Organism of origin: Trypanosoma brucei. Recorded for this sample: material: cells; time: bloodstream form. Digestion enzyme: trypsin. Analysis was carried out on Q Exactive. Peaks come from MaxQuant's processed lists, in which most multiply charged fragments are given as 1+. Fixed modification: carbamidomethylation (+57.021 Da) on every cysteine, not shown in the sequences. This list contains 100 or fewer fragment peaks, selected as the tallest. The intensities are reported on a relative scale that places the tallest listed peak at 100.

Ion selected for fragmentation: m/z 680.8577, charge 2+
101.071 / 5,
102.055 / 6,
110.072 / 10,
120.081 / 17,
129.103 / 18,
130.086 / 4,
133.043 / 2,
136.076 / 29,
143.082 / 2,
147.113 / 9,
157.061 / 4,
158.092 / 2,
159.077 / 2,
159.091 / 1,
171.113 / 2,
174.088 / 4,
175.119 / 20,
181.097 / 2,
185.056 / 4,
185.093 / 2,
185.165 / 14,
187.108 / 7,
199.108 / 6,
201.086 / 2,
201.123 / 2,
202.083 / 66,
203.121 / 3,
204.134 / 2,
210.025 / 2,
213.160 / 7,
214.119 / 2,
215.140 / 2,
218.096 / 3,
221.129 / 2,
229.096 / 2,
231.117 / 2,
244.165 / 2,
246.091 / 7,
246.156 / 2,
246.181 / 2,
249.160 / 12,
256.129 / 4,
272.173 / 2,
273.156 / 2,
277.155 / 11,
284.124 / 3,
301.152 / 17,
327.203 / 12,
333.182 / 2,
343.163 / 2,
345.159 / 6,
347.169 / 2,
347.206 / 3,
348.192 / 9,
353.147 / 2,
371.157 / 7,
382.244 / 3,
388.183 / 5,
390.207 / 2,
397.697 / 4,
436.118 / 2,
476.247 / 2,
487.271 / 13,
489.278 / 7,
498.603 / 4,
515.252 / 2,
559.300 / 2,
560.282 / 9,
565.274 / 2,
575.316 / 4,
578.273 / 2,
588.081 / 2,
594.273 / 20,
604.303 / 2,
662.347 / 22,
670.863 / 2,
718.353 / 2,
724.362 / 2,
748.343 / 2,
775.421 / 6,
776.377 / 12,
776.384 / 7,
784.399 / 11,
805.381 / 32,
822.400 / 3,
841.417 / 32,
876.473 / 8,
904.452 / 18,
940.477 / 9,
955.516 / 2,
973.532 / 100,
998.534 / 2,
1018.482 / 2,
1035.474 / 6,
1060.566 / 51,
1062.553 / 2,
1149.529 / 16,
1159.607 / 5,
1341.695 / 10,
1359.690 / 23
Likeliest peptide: SNVSPTLSVETAR, 99%
PTMs: none; Elemental formula: C56H97N17O22; Error: +1.1 ppm; Intensity explained: 43%; Bonds covered: 10 of 12; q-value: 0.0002; Protein's organism: Trypanosoma brucei; Stretches of unproven order: S1-N2, T6-L7
Peak identities: 973.532 (y9), 202.083 (b2), 1060.566 (y10), 662.347 (y6), 175.119 (y1), 301.152 (b3), 487.271 (y9(2+)), 876.473 (y8), 371.157 (b4-NH3), 187.108 (int. VS), 102.055 (immonium E), 199.108 (int. PT), 388.183 (b4), 185.056 (b2-NH3), 174.088 (a2), 575.316 (y5), 284.124 (b3-NH3), 347.206 (y3), 214.119 (int. NV), 201.123 (int. LS), 171.113 (int. PT-CO), 955.516 (y9-H2O), 185.093 (int. SP), 181.097 (int. PT-H2O), 476.247 (y4), 158.092 (y1-NH3), 215.140 (int. TL), 273.156 (a3), 246.156 (y2)